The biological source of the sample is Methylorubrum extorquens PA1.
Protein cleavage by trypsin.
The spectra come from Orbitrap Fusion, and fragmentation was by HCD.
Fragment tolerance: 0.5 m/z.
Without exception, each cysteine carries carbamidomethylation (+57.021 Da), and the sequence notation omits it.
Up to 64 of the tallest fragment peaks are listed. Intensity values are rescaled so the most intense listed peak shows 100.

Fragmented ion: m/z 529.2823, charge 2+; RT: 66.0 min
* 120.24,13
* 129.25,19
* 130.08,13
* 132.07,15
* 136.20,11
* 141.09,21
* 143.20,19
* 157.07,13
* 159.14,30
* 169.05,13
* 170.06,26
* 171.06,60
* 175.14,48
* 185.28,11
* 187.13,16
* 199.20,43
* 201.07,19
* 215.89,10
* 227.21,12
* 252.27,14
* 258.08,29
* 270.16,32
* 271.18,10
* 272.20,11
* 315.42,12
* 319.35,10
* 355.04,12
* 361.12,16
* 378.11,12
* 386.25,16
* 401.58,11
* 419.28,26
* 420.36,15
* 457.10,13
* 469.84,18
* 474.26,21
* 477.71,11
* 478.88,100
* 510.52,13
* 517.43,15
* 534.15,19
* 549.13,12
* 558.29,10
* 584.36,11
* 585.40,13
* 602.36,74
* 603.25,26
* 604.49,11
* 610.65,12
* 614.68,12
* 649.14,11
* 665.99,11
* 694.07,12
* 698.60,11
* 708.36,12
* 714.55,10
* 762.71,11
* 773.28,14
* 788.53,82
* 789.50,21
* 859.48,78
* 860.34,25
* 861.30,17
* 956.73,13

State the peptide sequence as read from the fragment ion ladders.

The precursor ion at m/z 529.2823 carries charge 2+, so its neutral mass is 1056.550 Da.

Start at 19.018 (water plus a proton) and follow the y series from the C-terminus:
y1 175.14: +156.12 = R
y2 361.12: +185.98 = W
y3 474.26: +113.14 = L/I
y4 602.36: +128.10 = K/Q
y5 788.53: +186.17 = W
y6 859.48: +70.95 = A
Mass difference, last y ion to MH+: 198.08 = perhaps P + T, or V + V (order unknown)

In the b series, reading runs from the N-terminus and begins at a proton (1.007):
b2 199.20: +198.19 = perhaps P + T, or V + V (order unknown)
b3 270.16: +70.96 = A

The steps fix [198.19 Da]AW(K/Q)LWR, where a mass stands for residues that they leave open. L is written for L/I.

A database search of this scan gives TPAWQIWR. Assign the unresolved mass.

The gap of 198.19 is TP, calculated 198.100.
Its calculated mass is 1056.550 Da, and the precursor gives 1056.550.

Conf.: confident, 99%
What each peak is:
ion	m/z
W immonium	159.14
a2+	171.06
y1+	175.14
b2+	199.20
b3+	270.16
y2+	361.12
y3+	474.26
y7++	478.88
b5+ or y4-H2O+	584.36
y4+	602.36
y4+ isotope	603.25
y5+	788.53
y5+ isotope	789.50
y6+	859.48
y6+ isotope	860.34